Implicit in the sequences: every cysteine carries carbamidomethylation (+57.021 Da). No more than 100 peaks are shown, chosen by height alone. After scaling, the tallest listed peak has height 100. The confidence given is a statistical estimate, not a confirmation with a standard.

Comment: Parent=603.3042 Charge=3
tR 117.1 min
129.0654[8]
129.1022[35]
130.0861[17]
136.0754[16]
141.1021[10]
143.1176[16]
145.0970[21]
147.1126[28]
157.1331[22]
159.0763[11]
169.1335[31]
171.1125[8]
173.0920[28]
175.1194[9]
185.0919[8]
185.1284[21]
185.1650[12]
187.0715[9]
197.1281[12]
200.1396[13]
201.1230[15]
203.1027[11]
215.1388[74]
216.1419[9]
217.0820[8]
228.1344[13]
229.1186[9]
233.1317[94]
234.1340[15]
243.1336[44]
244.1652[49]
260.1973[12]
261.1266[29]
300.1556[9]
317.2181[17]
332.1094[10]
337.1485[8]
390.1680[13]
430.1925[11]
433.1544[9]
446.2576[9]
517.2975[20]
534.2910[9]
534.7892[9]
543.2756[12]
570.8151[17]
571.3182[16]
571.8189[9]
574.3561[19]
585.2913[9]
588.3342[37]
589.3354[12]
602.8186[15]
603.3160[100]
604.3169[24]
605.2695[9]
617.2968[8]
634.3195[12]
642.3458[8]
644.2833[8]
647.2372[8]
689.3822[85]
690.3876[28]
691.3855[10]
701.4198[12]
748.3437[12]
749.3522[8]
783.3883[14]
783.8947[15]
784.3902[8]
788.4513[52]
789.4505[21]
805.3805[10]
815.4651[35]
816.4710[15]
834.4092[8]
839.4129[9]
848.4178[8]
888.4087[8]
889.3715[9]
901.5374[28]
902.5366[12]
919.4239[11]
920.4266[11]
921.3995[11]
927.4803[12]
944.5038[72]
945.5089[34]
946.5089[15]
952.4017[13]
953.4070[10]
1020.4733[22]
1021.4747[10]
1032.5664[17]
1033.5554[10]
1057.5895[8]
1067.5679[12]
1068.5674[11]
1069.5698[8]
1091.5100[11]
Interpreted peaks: 147.1126 y1, 260.1973 y2, 574.3561 y5, 689.3822 y6, 788.4513 y7, 901.5374 y8, 1032.5664 y9, 783.3883 y14²⁺, 243.1336 b2, 129.1022 y1-H2O, 130.0861 y1-NH3, 215.1388 a2, 332.1094 TDD internal, 430.1925 N(deam)GKE internal, 433.1544 TTDD internal, 216.1419 a2 13C, 690.3876 y6 13C, 691.3855 y6 13C2, 783.8947 y14²⁺ 13C, 784.3902 y14²⁺ 13C2, 789.4505 y7 13C, 902.5366 y8 13C
What it could be: {"IETTDDTMLVN(deam)GKEIK": "firm"}
Modifications: deamidation on N11 | Theoretical neutral mass: 1806.8921 Da | Error: -0.7 ppm | Cleavages seen: 8 of 15 | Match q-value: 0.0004 | Precursor neutral mass: 1806.891 Da | Residues the ladder does not order: I1-E2, T3-T7, G12-E14

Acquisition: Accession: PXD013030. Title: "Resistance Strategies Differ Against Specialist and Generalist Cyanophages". The sample: organism: Synechococcus; treatment: cyanophage infection. Peptides were generated by digestion with trypsin. The instrument in this experiment was Q Exactive; ions were fragmented by HCD.